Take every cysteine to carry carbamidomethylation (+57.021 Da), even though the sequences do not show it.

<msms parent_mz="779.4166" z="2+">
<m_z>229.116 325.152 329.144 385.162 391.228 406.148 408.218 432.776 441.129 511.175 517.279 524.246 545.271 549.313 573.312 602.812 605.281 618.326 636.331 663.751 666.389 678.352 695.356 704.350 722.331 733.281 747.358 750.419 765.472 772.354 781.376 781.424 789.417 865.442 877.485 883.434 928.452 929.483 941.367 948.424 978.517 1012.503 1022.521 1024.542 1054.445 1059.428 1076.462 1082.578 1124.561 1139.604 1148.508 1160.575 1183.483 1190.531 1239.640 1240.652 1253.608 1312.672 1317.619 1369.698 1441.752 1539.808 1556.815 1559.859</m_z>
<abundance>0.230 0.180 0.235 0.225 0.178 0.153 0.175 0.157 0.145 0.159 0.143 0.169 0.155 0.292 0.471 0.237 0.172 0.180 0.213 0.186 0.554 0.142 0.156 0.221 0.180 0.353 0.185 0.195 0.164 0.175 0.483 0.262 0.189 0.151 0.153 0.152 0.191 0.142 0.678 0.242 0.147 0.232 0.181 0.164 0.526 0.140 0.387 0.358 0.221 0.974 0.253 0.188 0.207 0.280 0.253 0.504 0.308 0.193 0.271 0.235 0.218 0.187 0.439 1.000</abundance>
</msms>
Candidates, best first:
1. VAFTGSTEVGHLIQV, strong
Mods: none
Theoretical neutral mass: 1556.8199 Da
Precursor mass error: -0.8 ppm
Explained intensity: 23%
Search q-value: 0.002
Protein match: Aldehyde dehydrogenase, mitochondrial (Aldh2, P47738)
Position in protein: 260-274
Observed mass: 1556.819 Da
Labelled peaks:
229.116 y2-NH3
545.271 b6-H2O
666.389 y6
765.472 y7
877.485 y8-NH3
978.517 y9-NH3
1082.578 y10
1139.604 y11
1240.652 y12
1312.672 b13
1369.698 y13-H2O
1441.752 y14-NH3

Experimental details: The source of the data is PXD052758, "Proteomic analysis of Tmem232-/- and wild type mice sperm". The sample was taken from Mus musculus. Recorded for this sample: material: sperm from caudal epididymis; time: 8 weeks old; multiplexed genotypes: Tmem232 knockout and wild type. Digested with trypsin. The instrument in this experiment was timsTOF Pro. These are deconvoluted peaks, so an ion of higher charge, the precursor included, can appear at its 1+ m/z.